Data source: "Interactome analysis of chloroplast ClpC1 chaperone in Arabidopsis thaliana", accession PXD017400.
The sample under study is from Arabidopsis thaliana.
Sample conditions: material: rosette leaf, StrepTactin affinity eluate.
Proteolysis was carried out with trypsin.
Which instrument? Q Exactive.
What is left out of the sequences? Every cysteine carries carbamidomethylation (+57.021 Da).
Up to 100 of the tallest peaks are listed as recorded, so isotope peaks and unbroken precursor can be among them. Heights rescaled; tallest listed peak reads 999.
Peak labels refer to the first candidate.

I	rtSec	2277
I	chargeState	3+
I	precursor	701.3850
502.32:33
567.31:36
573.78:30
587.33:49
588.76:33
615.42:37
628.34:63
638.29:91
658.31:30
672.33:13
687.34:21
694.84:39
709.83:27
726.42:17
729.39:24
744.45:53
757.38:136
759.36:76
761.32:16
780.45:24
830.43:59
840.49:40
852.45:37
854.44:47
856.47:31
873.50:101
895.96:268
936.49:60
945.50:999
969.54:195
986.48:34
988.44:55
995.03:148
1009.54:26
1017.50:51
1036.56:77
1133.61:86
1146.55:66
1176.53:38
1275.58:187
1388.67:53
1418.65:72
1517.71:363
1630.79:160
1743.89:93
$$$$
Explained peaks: 502.32 -> y4; 567.31 -> y9^2; 744.45 -> y6; 852.45 -> y14^2; 856.47 -> y7-17; 873.50 -> y7; 895.96 -> y15^2; 936.49 -> y16-18^2; 945.50 -> y16^2; 969.54 -> b9; 995.03 -> y17^2; 1036.56 -> y8; 1133.61 -> y9
Match: LVVSLRGDEPYEELEILK, probability 99%
Chemical formula: C95H156N22O31
Monoisotopic mass: 2101.1307 Da
Precursor error: +1.2 ppm
Bonds covered: 9 of 17
Precursor neutral mass: 2101.133 Da